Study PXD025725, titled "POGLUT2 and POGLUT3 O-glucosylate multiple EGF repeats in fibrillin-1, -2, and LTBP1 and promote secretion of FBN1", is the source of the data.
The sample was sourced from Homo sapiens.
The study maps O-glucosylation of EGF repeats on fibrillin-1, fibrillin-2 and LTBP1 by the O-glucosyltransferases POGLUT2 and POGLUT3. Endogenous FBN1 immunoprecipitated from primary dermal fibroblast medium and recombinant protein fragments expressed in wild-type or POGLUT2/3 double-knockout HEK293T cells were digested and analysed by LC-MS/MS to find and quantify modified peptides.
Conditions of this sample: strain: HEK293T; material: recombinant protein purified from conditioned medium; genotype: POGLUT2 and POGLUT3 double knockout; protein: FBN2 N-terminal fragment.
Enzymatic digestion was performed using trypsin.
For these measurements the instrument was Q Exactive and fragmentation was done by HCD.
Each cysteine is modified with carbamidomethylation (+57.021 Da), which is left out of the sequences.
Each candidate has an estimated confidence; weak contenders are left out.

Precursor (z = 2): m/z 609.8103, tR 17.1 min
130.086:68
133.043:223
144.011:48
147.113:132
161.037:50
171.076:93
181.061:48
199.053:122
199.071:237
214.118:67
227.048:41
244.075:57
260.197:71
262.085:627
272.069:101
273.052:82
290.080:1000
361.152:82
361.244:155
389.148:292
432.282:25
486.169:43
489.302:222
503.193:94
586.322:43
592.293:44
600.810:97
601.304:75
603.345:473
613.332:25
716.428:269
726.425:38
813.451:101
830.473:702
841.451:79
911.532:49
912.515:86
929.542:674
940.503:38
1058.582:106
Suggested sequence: CEVNINGATLK [confident]
Modifications: only the fixed ones
Calculated monoisotopic mass: 1217.6074 Da
Explained intensity: 84%
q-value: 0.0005
Residues the ladder does not order: none
Annotation:
130.086 y1-NH3
133.043 a1
147.113 y1
214.118 int(VN)
260.197 y2
262.085 a2
272.069 b2-H2O
290.080 b2
361.152 a3
361.244 y3
389.148 b3
432.282 y4
486.169 b4-NH3
489.302 y5
503.193 b4
586.322 y6-NH3
600.810 parent-H2O^2+
603.345 y6
716.428 y7
813.451 y8-NH3
830.473 y8
911.532 y9-H2O
912.515 y9-NH3
929.542 y9
1058.582 y10